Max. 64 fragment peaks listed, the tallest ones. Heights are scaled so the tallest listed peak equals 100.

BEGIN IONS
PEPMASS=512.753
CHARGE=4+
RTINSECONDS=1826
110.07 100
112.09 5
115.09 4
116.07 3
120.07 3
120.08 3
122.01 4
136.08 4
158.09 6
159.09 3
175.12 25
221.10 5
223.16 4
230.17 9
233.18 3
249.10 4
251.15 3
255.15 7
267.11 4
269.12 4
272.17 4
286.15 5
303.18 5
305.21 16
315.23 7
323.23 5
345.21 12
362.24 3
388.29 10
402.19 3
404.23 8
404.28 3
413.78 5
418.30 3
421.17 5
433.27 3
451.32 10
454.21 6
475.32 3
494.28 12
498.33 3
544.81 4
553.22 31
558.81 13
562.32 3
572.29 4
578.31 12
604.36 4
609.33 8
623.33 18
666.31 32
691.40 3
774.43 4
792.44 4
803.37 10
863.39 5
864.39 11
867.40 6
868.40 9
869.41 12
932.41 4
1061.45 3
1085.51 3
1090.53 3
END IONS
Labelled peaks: 110.07 (imm(H)), 112.09 (imm(R-17)), 158.09 (y1-17), 175.12 (y1), 223.16 (int HL-28), 249.10 (int EH-18), 251.15 (int HL), 267.11 (int EH), 286.15 (y2-17), 303.18 (y2), 305.21 (whole tag), 402.19 (y6(2+)), 404.23 (y3), 454.21 (b1), 494.28 (b3(2+)), 553.22 (y4), 558.81 (b4(2+)), 623.33 (b5(2+)), 666.31 (y5), 691.40 (int K[TMTpro]EE), 792.44 (int TK[TMTpro]EE), 803.37 (y6), 932.41 (y7), 1061.45 (y8)
Ranked matches:
  [TMTpro]-C[Methylthio]TK[TMTpro]EEHLC[Methylthio]TQR (confidence 0.99)
PTMs: a TMTpro tag on the N-terminus, methylthio (MMTS) blocking on C1, a TMTpro tag on K3 and methylthio (MMTS) blocking on C8
Theoretical neutral mass: 2046.9968 Da
Intensity explained: 60%
Organism: Homo sapiens
Stretches of unproven order: T2-K3

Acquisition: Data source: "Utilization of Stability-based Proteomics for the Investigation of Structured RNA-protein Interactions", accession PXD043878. The analysed material came from Homo sapiens. Experimental condition: strain: LNCaP; material: nuclear lysate. The digest was prepared with trypsin. Fragmentation by HCD; spectra measured on Orbitrap Exploris 480.